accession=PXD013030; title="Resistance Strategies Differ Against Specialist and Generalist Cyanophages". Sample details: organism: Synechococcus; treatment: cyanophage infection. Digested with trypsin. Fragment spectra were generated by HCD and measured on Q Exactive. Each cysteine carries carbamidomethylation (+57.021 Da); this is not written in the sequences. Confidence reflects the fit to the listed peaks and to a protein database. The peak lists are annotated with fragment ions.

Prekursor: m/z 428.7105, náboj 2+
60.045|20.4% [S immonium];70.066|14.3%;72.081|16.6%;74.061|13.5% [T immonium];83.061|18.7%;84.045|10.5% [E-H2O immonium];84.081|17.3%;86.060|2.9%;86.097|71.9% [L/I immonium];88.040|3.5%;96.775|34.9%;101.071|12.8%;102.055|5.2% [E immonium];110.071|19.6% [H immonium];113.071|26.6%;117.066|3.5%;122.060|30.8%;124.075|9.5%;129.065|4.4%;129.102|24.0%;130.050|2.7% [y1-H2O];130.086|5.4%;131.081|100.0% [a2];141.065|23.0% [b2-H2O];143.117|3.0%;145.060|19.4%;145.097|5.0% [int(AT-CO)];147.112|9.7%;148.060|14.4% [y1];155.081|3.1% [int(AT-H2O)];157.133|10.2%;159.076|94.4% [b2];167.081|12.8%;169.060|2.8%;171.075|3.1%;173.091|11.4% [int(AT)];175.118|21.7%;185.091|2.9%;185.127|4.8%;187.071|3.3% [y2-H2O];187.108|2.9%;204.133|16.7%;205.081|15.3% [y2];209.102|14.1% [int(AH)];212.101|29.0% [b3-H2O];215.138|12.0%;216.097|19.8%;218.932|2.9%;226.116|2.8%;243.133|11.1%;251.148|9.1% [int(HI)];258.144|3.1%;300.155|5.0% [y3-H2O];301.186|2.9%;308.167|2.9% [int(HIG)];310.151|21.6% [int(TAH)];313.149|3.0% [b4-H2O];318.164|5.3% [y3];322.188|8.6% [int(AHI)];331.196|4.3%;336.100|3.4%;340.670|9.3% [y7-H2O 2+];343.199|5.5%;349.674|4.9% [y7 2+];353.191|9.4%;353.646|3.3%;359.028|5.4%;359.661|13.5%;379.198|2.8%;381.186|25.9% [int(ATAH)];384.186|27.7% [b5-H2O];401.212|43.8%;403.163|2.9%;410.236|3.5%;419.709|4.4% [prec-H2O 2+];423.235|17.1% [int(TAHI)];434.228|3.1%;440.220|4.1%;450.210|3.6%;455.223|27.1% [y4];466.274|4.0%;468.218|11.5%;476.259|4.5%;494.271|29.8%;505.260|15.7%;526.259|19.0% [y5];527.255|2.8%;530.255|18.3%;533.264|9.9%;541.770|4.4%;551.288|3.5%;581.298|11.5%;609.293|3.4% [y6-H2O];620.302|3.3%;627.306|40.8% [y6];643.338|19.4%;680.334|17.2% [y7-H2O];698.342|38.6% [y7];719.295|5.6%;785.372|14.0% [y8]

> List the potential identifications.
ASATAHIGE
Probability correct: 99%

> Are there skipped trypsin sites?
The peptide contains none.

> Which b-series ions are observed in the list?
b2.

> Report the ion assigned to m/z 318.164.
m/z 318.164 is labelled y3, which refers to the last 3 residues (IGE), charge 1+.